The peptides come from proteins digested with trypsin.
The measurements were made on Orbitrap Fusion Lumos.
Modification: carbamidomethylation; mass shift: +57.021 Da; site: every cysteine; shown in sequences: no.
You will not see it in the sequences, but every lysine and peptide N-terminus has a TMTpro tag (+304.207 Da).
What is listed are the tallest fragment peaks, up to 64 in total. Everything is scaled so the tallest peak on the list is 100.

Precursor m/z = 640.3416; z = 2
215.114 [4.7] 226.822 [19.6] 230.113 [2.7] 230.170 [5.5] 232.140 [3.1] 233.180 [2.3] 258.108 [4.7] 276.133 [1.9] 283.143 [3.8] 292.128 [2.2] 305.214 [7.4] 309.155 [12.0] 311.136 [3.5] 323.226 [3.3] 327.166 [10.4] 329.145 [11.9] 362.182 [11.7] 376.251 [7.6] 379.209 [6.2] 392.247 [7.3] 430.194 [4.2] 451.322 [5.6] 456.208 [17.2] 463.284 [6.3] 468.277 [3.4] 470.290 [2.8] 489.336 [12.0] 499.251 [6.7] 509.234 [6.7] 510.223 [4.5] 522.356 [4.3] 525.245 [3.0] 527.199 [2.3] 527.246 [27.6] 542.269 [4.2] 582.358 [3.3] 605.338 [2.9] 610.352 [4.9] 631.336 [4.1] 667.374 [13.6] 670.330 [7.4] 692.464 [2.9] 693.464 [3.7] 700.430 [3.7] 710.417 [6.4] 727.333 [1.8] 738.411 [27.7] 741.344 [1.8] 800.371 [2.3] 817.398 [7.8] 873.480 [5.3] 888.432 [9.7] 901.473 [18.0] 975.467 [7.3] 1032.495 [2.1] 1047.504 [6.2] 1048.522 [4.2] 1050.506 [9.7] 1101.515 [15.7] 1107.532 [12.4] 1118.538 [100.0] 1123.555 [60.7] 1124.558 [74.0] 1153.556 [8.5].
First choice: SAFGAYFGR [0.99]
Precursor error: +0.4 ppm; Protein: Major outer membrane protein (Bd0427, Q6MQN4); Protein positions: 80-88; Organism: Bdellovibrio bacteriovorus; Residues whose order the peaks leave open: G8-R9
Matched peaks: 215.114: y2-NH3+, 232.140: y2+, 276.133: AFG internal, 292.128: GAY internal, 305.214: intact tag, 362.182: y3-NH3+, 379.209: y3+, 392.247: b1+, 463.284: b2+, 525.245: y4-NH3+, 542.269: y4+, 582.358: a3+, 610.352: b3+, 631.336: precursor-H2O++, 667.374: b4+, 670.330: y6+, 710.417: a5+, 738.411: b5+, 800.371: y7-NH3+, 817.398: y7+, 873.480: a6+, 888.432: y8+, 901.473: b6+